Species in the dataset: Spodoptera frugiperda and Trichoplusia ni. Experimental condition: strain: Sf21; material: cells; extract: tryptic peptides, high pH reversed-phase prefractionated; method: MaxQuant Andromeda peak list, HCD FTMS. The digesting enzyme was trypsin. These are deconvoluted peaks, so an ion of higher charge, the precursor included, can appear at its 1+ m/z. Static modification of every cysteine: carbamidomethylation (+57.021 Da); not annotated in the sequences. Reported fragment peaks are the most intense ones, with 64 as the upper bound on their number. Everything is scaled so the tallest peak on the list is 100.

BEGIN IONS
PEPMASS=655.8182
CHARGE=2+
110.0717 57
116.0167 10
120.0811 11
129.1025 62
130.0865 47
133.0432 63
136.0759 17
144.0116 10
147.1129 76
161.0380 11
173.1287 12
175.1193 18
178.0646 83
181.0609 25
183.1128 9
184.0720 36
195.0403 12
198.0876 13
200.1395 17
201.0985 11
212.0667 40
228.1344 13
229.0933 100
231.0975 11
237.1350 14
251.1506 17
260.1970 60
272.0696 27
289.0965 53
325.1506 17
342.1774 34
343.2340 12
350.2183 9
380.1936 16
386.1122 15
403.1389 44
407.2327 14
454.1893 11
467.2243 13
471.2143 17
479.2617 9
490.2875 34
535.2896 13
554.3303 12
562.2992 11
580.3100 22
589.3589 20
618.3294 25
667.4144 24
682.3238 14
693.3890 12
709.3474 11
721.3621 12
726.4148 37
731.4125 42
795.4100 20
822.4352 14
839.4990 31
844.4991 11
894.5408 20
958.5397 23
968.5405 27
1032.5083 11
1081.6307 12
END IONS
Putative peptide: CQNILM(+15.99)QM(+15.99)LK
Posterior probability: 0.99
Could also be: none close
Mods: oxidation on M6 and oxidation on M8
Calculated monoisotopic mass: 1309.6193 Da
Precursor error: +2.0 ppm
Bonds covered: 8 of 9
Measured neutral mass: 1309.622 Da
Stretches of unproven order: C1-Q2
Matched peaks:
147.1129 y1
260.1970 y2
407.2327 y3
535.2896 y4
682.3238 y5
795.4100 y6
289.0965 b2
403.1389 b3
129.1025 y1-H2O
130.0865 y1-NH3
343.2340 y3-CH4SO
618.3294 y5-CH4SO
731.4125 y6-CH4SO
844.4991 y7-CH4SO
958.5397 y8-CH4SO
272.0696 b2-NH3
386.1122 b3-NH3
133.0432 a1